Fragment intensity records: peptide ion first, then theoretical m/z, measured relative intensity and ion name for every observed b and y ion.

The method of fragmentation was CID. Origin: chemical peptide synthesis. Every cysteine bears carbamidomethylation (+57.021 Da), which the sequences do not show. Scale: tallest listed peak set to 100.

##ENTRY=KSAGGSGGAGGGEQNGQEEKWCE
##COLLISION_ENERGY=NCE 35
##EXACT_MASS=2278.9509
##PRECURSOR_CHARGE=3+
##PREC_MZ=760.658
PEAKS
	308.091   14% y2
	487.220   2% b13²⁺
	488.246   2% b6
	494.170   12% y3
	533.219   2% y8²⁺
	545.268   1% b7
	551.250   6% b14²⁺
	590.240   5% y9²⁺
	602.289   2% b8
	608.271   11% b15²⁺
	622.265   15% y4
	636.782   5% b16²⁺
	654.270   5% y10²⁺
	673.326   9% b9
	700.811   10% b17²⁺
	718.791   2% y11²⁺
	730.348   5% b10
	747.302   3% y12²⁺
	751.308   8% y5
	765.332   2% b18²⁺
	775.812   2% y13²⁺
	787.369   3% b11
	804.323   7% y14²⁺
	829.854   27% b19²⁺
	844.391   3% b12
	868.352   1% y16²⁺
	880.351   14% y6
	893.901   54% b20²⁺
	896.863   3% y17²⁺
	973.433   10% b13
	986.941   100% b21²⁺
	997.401   2% y20²⁺
	1008.409   3% y7
	1032.919   1% y21²⁺
	1065.431   8% y8
	1066.956   65% b22²⁺
	1076.435   2% y22²⁺
	1101.492   5% b14
	1179.474   4% y9
	1215.535   2% b15
	1272.556   1% b16
//

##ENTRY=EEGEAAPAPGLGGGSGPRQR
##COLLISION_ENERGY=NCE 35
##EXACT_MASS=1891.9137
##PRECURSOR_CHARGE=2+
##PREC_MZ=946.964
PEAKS
	521.281   2% y11²⁺
	556.331   5% y4
	569.807   14% y12²⁺
	587.231   5% b6
	605.326   12% y13²⁺
	613.353   7% y5
	653.852   19% y14²⁺
	684.284   5% b7
	689.371   14% y15²⁺
	700.385   5% y6
	724.889   30% y16²⁺
	755.321   7% b8
	757.406   5% y7
	789.411   12% y17²⁺
	814.428   14% y8
	817.922   100% y18²⁺
	852.373   7% b9
	859.908   2% b19²⁺
	871.449   19% y9
	882.443   93% y19²⁺
	909.395   16% b10
	1022.479   2% b11
	1079.500   5% b12
	1138.608   9% y12
	1193.543   5% b14
	1209.645   5% y13
	1306.698   14% y14
	1377.735   5% y15
	1448.772   5% y16
	1718.809   7% b19
//

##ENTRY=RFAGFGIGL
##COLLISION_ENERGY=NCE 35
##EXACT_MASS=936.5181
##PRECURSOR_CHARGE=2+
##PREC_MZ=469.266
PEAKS
	189.123   50% y2
	302.207   6% y3
	304.177   1% b2
	359.229   10% y4
	375.214   15% b3
	403.719   27% b8²⁺
	432.235   2% b4
	506.297   1% y5
	563.319   3% y6
	579.304   14% b5
	634.356   1% y7
	636.325   14% b6
	749.409   100% b7
	806.431   17% b8
//

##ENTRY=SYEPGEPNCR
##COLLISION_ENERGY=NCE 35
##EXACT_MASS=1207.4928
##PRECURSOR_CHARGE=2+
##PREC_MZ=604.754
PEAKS
	251.103   22% b2
	380.145   29% b3
	415.185   54% y7²⁺
	479.706   23% y8²⁺
	546.245   38% y4
	663.262   22% b6
	675.288   2% y5
	732.309   2% y6
	829.362   100% y7
	958.405   5% y8
//

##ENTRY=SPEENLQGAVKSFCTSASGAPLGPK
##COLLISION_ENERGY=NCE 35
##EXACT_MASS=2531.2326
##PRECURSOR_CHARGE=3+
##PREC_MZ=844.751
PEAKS
	244.166   2% y2
	301.187   8% y3
	314.135   4% b3
	320.195   2% y7²⁺
	414.271   5% y4
	442.745   3% y10²⁺
	443.177   8% b4
	493.269   6% y11²⁺
	511.324   28% y5
	557.220   12% b5
	573.285   12% y12²⁺
	577.296   5% b11²⁺
	582.361   17% y6
	620.812   14% b12²⁺
	639.382   64% y7
	646.819   9% y13²⁺
	670.304   23% b6
	690.335   13% y14²⁺
	694.346   21% b13²⁺
	726.414   99% y8
	754.382   93% y15²⁺
	774.362   30% b14²⁺
	797.452   60% y9
	798.363   48% b7
	803.917   31% y16²⁺
	824.885   26% b15²⁺
	855.384   5% b8
	868.401   100% b16²⁺
	884.484   62% y10
	903.920   21% b17²⁺
	926.421   15% b9
	931.975   36% y19²⁺
	947.436   18% b18²⁺
	975.947   16% b19²⁺
	985.531   48% y11
	988.517   39% y20²⁺
	1011.465   31% b20²⁺
	1025.490   39% b10
	1045.539   58% y21²⁺
	1059.992   7% b21²⁺
	1110.060   17% y22²⁺
	1116.534   15% b22²⁺
	1145.044   26% b23²⁺
	1145.562   45% y12
	1153.585   20% b11
	1174.581   26% y23²⁺
	1193.571   5% b24²⁺
	1240.617   5% b12
	1292.630   7% y13
	1379.662   12% y14
	1387.685   6% b13
	1547.716   2% b14
//

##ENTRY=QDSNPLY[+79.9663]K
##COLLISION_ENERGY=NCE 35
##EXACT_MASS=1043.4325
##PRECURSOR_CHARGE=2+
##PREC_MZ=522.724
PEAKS
	244.093   5% b2
	331.125   2% b3
	357.665   3% y5²⁺
	390.142   26% y2
	401.181   8% y6²⁺
	445.168   3% b4
	503.227   4% y3
	600.279   100% y4
	655.305   2% b6
	714.322   12% y5
	801.354   15% y6
	898.334   2% b7
	916.381   2% y7
//

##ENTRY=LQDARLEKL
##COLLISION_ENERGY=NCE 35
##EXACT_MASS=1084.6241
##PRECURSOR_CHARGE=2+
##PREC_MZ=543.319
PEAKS
	242.150   27% b2
	260.197   14% y2
	357.177   15% b3
	365.235   3% y6²⁺
	389.239   2% y3
	413.725   4% b7²⁺
	422.748   6% y7²⁺
	477.772   36% b8²⁺
	486.777   100% y8²⁺
	502.324   4% y4
	584.315   6% b5
	658.425   5% y5
	697.399   12% b6
	729.462   26% y6
	826.442   69% b7
	844.489   69% y7
	954.537   4% b8
	972.547   4% y8
//

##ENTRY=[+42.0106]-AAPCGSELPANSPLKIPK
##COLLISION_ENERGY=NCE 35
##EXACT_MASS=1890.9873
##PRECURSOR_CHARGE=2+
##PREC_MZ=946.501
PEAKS
	357.250   5% y3
	485.345   3% y4
	499.197   3% b5
	532.827   2% y10²⁺
	586.229   2% b6
	589.369   1% y11²⁺
	598.429   1% y5
	695.481   7% y6
	697.406   9% y13²⁺
	715.272   6% b7
	725.917   2% y14²⁺
	768.380   3% b15²⁺
	782.513   4% y7
	805.932   1% y15²⁺
	824.922   4% b16²⁺
	828.356   3% b8
	854.459   100% y16²⁺
	889.977   28% y17²⁺
	896.556   2% y8
	925.408   1% b9
	967.594   1% y9
	1064.646   54% y10
	1177.730   12% y11
	1197.521   2% b12
	1306.773   3% y12
	1393.805   2% y13
	1407.657   2% b14
	1450.826   3% y14
	1648.836   15% b16
//

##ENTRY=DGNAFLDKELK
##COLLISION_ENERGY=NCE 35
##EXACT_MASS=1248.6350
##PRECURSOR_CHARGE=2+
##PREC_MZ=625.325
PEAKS
	260.197   57% y2
	287.099   2% b3
	358.136   5% b4
	373.226   30% y6²⁺
	389.239   36% y3
	431.209   9% b8²⁺
	446.761   8% y7²⁺
	482.279   6% y8²⁺
	495.730   5% b9²⁺
	505.204   15% b5
	517.334   4% y4
	539.301   85% y9²⁺
	552.272   6% b10²⁺
	567.811   75% y10²⁺
	618.288   5% b6
	632.361   16% y5
	733.315   2% b7
	745.445   28% y6
	861.410   45% b8
	892.514   2% y7
	990.453   76% b9
	1077.594   7% y9
	1103.537   100% b10
	1134.615   2% y10
//

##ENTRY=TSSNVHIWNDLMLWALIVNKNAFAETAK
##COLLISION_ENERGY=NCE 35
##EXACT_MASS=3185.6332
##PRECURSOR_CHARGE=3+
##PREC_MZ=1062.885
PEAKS
	319.198   1% y3
	426.217   1% y8²⁺
	448.240   2% y4
	489.230   4% b5
	519.277   6% y5
	547.285   2% y10²⁺
	577.765   2% b10²⁺
	596.820   3% y11²⁺
	626.289   12% b6
	634.307   3% b11²⁺
	653.362   3% y12²⁺
	666.346   5% y6
	699.827   2% b12²⁺
	709.904   4% y13²⁺
	737.383   6% y7
	739.373   19% b7
	745.422   7% y14²⁺
	756.369   4% b13²⁺
	838.462   6% y15²⁺
	849.409   11% b14²⁺
	851.426   15% y8
	884.927   18% b15²⁺
	895.004   3% y16²⁺
	925.453   7% b8
	941.469   8% b16²⁺
	960.524   6% y17²⁺
	979.521   11% y9
	998.011   7% b17²⁺
	1017.066   12% y18²⁺
	1039.496   8% b9
	1047.546   6% b18²⁺
	1074.580   3% y19²⁺
	1093.564   16% y10
	1104.567   2% b19²⁺
	1131.601   18% y20²⁺
	1154.522   8% b10
	1168.615   3% b20²⁺
	1192.632   31% y11
	1224.641   100% y21²⁺
	1225.636   54% b21²⁺
	1261.155   7% b22²⁺
	1267.607   7% b11
	1281.183   53% y22²⁺
	1305.716   13% y12
	1334.689   5% b23²⁺
	1349.712   62% y23²⁺
	1370.207   5% b24²⁺
	1398.647   8% b12
	1418.800   11% y13
	1434.729   10% b25²⁺
	1456.268   2% y25²⁺
	1485.253   5% b26²⁺
	1489.837   8% y14
	1499.784   1% y26²⁺
	1511.731   11% b13
	1520.771   4% b27²⁺
	1675.917   3% y15
	1697.810   3% b14
	1768.848   2% b15
	1881.932   3% b16
	1995.016   2% b17
//

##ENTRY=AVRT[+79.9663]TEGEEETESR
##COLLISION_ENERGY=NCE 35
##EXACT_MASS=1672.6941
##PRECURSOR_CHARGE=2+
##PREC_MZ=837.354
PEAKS
	262.151   37% y2
	327.214   13% b3
	391.194   3% y3
	468.699   2% y8²⁺
	492.241   40% y4
	508.228   19% b4
	609.276   2% b5
	621.284   31% y5
	674.251   1% y11²⁺
	738.318   53% b6
	750.326   38% y6
	752.302   47% y12²⁺
	795.340   9% b7
	801.836   9% y13²⁺
	879.369   11% y7
	924.382   25% b8
	936.391   100% y8
	1053.425   15% b9
	1065.433   29% y9
	1166.481   76% y10
	1182.467   24% b10
	1283.515   2% b11
	1347.495   6% y11
	1412.558   28% b12
	1499.590   1% b13
//